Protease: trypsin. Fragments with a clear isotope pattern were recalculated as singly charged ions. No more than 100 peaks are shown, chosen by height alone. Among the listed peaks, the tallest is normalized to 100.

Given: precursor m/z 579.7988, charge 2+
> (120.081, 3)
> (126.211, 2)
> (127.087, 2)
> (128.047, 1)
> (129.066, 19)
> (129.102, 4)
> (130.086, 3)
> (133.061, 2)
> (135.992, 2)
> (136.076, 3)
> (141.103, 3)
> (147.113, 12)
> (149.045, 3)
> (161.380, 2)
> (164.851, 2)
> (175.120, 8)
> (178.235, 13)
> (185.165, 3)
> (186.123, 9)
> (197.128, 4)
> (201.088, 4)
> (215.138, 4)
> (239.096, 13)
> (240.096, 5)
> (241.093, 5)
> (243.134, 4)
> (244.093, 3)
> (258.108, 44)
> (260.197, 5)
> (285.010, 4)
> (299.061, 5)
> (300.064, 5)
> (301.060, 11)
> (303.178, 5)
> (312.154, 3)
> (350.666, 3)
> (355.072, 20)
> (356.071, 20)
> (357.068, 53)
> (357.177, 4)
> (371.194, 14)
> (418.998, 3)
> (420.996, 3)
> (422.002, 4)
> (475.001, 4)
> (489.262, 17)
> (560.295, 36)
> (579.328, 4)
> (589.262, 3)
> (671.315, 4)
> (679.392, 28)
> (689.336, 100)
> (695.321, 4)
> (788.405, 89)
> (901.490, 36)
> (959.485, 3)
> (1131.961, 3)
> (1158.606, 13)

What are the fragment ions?
m/z 129.066: b2
m/z 175.120: y1
m/z 201.088: AE internal
m/z 215.138: EL-CO internal
m/z 243.134: EL internal
m/z 258.108: b3
m/z 303.178: y2
m/z 371.194: b4
m/z 489.262: y3
m/z 560.295: y4
m/z 689.336: y5
m/z 788.405: y6
m/z 901.490: y7

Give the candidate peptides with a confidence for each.
GAELVEAWQR - 0.99